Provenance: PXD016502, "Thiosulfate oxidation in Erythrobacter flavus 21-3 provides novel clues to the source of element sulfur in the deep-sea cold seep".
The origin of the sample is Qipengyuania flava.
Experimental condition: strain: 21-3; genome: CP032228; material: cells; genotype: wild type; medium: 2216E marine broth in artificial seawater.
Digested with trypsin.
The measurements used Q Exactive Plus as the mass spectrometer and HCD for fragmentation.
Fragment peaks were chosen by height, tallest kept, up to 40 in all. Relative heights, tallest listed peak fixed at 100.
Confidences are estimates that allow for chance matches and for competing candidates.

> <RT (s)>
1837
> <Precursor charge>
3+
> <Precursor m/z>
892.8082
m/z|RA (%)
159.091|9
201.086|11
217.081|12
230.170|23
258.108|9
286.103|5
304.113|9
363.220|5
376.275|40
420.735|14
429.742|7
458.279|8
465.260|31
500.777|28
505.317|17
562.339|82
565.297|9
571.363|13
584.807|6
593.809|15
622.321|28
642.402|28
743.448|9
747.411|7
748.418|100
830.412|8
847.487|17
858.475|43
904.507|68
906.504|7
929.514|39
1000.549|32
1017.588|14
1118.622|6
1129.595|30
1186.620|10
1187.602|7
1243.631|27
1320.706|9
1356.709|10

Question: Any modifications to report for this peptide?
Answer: Yes (a TMT 6/10/11-plex tag on the N-terminus and a TMT 6/10/11-plex tag on K22).

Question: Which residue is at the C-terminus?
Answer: Residue: lysine (K).

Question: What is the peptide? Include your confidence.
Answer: [TMT6plex]-VELATDAAEGGLSDTLGVWGEK[TMT6plex]
Confidence in the match: very high

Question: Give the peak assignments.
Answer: {"y4": 748.418, "y3": 562.339, "y6": 904.507, "b6": 858.475, "y1": 376.275, "b7": 929.514, "b8": 1000.549, "b9": 1129.595, "b4": 642.402, "b11": 1243.631, "cleaved tag": 230.170, "y2": 505.317, "y5": 847.487, "y7": 1017.588, "b3": 571.363, "TD internal": 217.081, "AE internal": 201.086, "b10": 1186.620, "b12": 1356.709, "y10": 1320.706, "SDT internal": 304.113, "b5": 743.448, "imm(W)": 159.091, "DAA internal": 258.108, "b2": 458.279, "SDT-H2O internal": 286.103}

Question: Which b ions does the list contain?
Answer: b2, b3, b4, b5, b6, b7, b8, b9, b10, b11 and b12.

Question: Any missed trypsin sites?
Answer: No missed cleavages.